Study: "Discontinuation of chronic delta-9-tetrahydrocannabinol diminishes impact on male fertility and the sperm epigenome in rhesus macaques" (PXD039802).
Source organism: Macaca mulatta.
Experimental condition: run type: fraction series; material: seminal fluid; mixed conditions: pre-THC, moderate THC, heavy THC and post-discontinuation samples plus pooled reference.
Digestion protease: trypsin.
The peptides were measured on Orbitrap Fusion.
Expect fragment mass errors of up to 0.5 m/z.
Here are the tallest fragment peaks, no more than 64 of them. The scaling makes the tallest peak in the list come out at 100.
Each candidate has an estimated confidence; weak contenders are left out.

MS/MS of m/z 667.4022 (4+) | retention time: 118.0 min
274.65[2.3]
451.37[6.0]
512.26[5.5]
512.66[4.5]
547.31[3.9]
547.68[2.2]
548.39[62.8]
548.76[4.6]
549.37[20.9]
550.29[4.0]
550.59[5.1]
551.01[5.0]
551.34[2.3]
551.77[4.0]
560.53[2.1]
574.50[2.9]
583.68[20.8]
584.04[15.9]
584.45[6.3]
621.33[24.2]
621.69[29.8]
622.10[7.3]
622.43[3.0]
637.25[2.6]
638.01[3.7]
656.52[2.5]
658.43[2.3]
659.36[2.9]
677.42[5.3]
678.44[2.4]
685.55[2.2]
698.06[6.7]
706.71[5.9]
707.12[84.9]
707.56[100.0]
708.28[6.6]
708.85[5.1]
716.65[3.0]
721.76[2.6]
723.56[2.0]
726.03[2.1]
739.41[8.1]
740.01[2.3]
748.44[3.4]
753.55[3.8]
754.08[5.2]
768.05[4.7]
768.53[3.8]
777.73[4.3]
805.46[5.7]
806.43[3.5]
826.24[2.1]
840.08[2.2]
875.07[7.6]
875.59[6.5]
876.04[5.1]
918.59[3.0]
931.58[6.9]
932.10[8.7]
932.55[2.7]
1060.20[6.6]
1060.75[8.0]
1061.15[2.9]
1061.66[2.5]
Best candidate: (+304.21)-DELEVVLK(+304.21)DVLQEPK(+304.21)
Confidence: 0.99
Alternative assignments: none
Modified residues: a TMTpro tag on the N-terminus, a TMTpro tag on K8 and a TMTpro tag on K15; Molecular formula: C102[13C]21H207N21[15N]6O36; Explained intensity: 32%; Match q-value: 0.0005; Organism: Macaca mulatta; Measured neutral mass: 2665.580 Da; Order not fixed by the main ion series: D1-E2, L3-K8, D9-V10
Interpreted peaks: 451.37 -> y1; 548.39 -> y2; 677.42 -> y3; 678.44 -> y3 iso1; 707.12 -> y13³⁺; 768.05 -> b8²⁺; 805.46 -> y4; 806.43 -> y4 iso1; 875.07 -> b10²⁺; 918.59 -> y5; 931.58 -> b11²⁺